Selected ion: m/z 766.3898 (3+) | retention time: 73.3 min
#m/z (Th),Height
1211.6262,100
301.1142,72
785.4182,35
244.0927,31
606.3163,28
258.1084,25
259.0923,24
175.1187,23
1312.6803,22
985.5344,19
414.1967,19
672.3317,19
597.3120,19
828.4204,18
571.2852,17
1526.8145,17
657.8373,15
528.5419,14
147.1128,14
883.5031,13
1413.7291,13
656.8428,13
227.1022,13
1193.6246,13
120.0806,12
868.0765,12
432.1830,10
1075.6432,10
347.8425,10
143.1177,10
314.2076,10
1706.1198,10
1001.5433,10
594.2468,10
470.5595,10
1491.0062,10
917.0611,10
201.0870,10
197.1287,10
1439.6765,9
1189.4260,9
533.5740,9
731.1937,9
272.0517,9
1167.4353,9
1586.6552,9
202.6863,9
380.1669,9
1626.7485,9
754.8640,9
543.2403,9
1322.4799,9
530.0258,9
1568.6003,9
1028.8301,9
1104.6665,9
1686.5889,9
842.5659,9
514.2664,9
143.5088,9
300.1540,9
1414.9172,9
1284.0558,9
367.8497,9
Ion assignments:
y1+ +K 147.1128
y4+ +HTE 514.2664
y5+ +G 571.2852
y6+ +T 672.3317
y7+ +L 785.4182
y9+ +TV 985.5344
y11+ +PE 1211.6262
y11++ 606.3163
y12+ +T 1312.6803
y12++ 656.8428
y13+ +T 1413.7291
y14+ +L 1526.8145
b2+ +[Carbamyl]-AE 244.0927
b3+ +G 301.1142
b4+ +L 414.1967
b5+ +E 543.2403
y11-H2O+ 1193.6246
y11-H2O++ 597.3120
internal PE 227.1022
internal EE 259.0923
internal EGL 300.1540
internal VLT 314.2076
First choice: [Carbamyl]-AEGLEEVLTTPETVLTGHTEK
Probability: 99%
PTMs: carbamylation on the N-terminus | Calculated monoisotopic mass: 2296.1434 Da | Precursor mass error: +1.8 ppm | Share of listed intensity explained: 54% | Cleavages seen: 14 of 20 | Protein: Coronin-7 (CORO7, P57737) | Species: Homo sapiens

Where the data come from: The sample was taken from Homo sapiens. Sample details: clinical group: histologically normal; time: adult; material: CD4+ T cells; extract: basic reversed-phase peptide fractionation; method: basic reversed-phase fractionation, LTQ Orbitrap Elite; fraction: 06. Spectra were acquired by HCD fragmentation.